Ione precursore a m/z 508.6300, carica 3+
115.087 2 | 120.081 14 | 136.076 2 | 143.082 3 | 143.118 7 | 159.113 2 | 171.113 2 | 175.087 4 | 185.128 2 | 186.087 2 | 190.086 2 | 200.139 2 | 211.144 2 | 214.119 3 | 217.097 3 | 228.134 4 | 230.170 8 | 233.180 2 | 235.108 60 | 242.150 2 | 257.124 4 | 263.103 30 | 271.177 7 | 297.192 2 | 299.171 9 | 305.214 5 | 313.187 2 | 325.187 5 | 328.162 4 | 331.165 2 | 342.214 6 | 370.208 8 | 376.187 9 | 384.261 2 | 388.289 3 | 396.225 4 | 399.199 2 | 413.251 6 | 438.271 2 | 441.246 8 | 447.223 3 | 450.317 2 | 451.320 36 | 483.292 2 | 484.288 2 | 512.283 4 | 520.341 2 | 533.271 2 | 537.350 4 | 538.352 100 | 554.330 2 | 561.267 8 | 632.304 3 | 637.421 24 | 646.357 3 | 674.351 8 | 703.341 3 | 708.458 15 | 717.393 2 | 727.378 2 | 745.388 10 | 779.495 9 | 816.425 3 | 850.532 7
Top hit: DFLAGGIAAAVSK(tmtpro)
Assignment confidence: 99%
Lower-ranked matches: -
Modified residues: a TMTpro tag on K13; Calculated mass: 1522.8680 Da; Mass error: +0.1 ppm; Share of listed intensity explained: 78%; From protein: ADP/ATP translocase 1 (Slc25a4, Q05962); Residues: 11-23
Peak assignments: y1 (451.32); y2 (538.35); y3 (637.42); y4 (708.46); y5 (779.50); y6 (850.53); b2 (263.10); b3 (376.19); b4 (447.22); b6 (561.27); b7 (674.35); b8 (745.39); b9 (816.43); y2-H2O (520.34); b8-H2O (727.38); a2 (235.11); a6 (533.27); a7 (646.36); a8 (717.39); internal AA-CO (115.09); internal AA (143.08); internal GI-CO (143.12); internal GI (171.11); internal LA (185.13); internal AGG (186.09); internal AAA (214.12); internal GGI (228.13); internal LAG (242.15); internal LAGG (299.17); internal GIAA (313.19); immonium F (120.08); cleaved tag (305.21)

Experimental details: The sample originates from Rattus norvegicus. Recorded for this sample: material: hippocampus; time: young adult (8 weeks old at start); tmt mix: ethanol gavage and water gavage rats; fraction: 7. The protease here was trypsin. The experiment used Q Exactive HF as its mass spectrometer.